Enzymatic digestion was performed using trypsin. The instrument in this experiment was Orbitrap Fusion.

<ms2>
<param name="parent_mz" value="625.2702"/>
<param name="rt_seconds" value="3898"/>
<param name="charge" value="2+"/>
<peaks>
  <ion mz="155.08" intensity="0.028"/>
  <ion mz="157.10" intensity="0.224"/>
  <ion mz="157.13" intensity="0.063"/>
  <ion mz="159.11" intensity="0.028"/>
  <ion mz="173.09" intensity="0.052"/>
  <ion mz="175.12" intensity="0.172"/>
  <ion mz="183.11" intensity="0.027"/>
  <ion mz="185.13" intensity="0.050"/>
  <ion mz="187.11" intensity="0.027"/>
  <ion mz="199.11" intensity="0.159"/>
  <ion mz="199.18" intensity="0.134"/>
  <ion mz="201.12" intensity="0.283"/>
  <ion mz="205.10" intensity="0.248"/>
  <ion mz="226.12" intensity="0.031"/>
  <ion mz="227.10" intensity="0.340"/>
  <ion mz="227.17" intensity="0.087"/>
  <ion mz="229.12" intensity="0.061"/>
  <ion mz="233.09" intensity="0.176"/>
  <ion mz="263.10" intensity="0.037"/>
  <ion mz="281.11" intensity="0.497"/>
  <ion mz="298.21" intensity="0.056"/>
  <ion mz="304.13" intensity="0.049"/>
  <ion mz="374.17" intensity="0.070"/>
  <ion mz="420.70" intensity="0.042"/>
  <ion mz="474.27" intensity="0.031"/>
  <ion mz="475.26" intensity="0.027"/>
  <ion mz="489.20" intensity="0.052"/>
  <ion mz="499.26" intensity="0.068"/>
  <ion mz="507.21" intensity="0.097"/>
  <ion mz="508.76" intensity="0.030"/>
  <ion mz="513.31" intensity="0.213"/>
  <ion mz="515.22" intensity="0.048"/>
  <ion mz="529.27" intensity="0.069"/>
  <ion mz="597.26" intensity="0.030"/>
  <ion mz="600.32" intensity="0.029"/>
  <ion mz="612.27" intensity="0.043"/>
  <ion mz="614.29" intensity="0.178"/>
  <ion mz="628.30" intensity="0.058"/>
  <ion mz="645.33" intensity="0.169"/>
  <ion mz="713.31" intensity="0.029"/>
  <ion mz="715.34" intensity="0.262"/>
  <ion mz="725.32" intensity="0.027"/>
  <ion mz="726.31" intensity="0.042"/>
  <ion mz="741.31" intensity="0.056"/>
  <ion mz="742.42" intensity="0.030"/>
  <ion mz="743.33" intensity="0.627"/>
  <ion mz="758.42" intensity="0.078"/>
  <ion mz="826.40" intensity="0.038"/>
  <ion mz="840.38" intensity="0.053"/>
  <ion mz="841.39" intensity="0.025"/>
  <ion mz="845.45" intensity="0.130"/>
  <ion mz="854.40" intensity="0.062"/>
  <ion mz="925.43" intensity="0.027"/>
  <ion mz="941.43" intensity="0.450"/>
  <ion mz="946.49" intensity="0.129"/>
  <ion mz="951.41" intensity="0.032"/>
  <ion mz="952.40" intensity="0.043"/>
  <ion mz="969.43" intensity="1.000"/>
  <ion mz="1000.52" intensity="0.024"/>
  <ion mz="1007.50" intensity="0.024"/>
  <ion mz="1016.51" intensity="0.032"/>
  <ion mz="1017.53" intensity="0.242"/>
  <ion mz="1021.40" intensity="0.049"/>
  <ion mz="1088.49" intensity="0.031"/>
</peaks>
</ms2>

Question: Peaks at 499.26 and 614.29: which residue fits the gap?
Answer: With a residue mass of 115.03, aspartate (D) matches the gap of 115.03.

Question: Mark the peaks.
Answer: [(199.11, "internal EP-CO"), (201.12, "a2"), (227.10, "internal EP"), (229.12, "b2"), (263.10, "y2-H2O"), (281.11, "y2"), (374.17, "internal PEF"), (420.70, "b7++"), (489.20, "y4-H2O"), (499.26, "b4"), (507.21, "y4"), (515.22, "internal NRDE"), (597.26, "b5-NH3"), (614.29, "b5"), (715.34, "a6"), (725.32, "b6-H2O"), (726.31, "b6-NH3"), (743.33, "b6"), (840.38, "b7"), (941.43, "a8"), (951.41, "b8-H2O"), (952.40, "b8-NH3"), (969.43, "b8")]

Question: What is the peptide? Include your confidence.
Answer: {"DLNRDEPEFD": "confident"}

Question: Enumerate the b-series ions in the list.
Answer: b2, b4, b5, b6, b7 and b8.

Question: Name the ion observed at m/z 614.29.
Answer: m/z 614.29 is assigned as b5, that is, the first 5 residues (DLNRD), charge 1+.